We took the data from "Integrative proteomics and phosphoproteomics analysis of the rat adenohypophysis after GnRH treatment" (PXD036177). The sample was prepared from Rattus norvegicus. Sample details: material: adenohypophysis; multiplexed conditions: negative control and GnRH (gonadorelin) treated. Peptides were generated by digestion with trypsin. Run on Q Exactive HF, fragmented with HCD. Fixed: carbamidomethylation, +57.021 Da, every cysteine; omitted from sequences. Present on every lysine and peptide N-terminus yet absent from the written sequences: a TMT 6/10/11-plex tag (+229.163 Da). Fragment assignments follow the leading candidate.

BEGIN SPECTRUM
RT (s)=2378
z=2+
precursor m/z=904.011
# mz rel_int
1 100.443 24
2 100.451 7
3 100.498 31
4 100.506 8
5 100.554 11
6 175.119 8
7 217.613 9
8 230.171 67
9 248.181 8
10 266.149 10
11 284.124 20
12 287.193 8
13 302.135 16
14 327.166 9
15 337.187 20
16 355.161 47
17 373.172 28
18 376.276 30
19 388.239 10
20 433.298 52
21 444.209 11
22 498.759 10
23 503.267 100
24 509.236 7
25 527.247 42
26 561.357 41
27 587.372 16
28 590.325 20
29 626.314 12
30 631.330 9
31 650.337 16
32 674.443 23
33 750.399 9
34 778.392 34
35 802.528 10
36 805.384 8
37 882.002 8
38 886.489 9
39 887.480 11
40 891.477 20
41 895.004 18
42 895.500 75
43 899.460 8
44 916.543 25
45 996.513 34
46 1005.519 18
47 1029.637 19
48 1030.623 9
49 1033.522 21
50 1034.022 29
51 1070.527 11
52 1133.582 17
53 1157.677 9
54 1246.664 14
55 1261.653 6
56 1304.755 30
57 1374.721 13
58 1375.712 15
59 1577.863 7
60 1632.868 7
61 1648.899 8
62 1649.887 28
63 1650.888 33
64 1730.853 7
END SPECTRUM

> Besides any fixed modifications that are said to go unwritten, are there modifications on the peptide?
No modification to report.

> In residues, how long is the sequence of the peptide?
Residues: 12.

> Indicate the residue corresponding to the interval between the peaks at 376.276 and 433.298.
The difference is 57.022, which corresponds to glycine (G), residue mass 57.021.

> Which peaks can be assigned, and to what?
b3 at 503.27 | prec-NH3++ at 895.50 | whole tag at 230.17 | y2 at 433.30 | y3 at 561.36 | b5 at 778.39 | y1 at 376.28 | y9 at 1304.76 | y6 at 916.54 | y4 at 674.44 | b6 at 891.48 | prec-H2O++ at 895.00 | b7 at 1005.52 | b8 at 1133.58 | b4 at 650.34 | b9 at 1246.66 | b10 at 1374.72 | b2 at 388.24 | y8 at 1157.68 | a5 at 750.40 | b1 at 287.19

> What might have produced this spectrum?
GTDFQLNQLQGK
Posterior probability: 0.99

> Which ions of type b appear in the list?
b1, b2, b3, b4, b5, b6, b7, b8, b9 and b10.